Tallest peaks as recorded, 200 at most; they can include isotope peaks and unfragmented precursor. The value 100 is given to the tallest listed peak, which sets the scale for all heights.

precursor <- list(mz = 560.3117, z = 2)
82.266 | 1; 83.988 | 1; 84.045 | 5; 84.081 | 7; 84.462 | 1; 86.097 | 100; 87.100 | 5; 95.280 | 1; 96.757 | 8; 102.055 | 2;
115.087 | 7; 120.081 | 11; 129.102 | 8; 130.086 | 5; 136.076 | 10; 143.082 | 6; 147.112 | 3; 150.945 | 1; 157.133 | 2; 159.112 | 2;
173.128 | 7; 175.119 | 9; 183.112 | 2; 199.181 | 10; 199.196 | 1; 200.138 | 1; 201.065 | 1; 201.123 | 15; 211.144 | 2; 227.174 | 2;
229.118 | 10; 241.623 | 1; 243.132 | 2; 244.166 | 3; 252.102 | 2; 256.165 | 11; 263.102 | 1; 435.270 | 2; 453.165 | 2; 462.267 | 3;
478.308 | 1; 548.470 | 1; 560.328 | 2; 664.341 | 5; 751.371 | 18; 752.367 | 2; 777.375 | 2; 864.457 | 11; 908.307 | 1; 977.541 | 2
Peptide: AAILSNDFLR
Estimated probability: 99%
Chemical formula: C50H82N14O15
Error: +0.4 ppm
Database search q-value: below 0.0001
Precursor neutral mass: 1118.609 Da
Order not fixed by the main ion series: N6-D7, F8-L9
Assignments: 86.10 immonium L/I, 87.10 immonium L/I isotope, 115.09 a2, 120.08 immonium F, 143.08 b2, 173.13 int LS-CO, 175.12 y1, 183.11 int LS-H2O, 199.18 int IL-CO, 201.12 int LS, 227.17 int IL, 256.17 b3, 263.10 int DF, 435.27 y3, 664.34 y5, 751.37 y6, 864.46 y7, 977.54 y8

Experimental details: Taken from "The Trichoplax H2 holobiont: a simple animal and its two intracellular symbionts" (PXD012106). The analysed material came from Trichoplax sp. H2. Experimental condition: material: whole animals. Proteolytic enzyme: trypsin. The mass spectrometer used was Q Exactive, with HCD as the fragmentation method.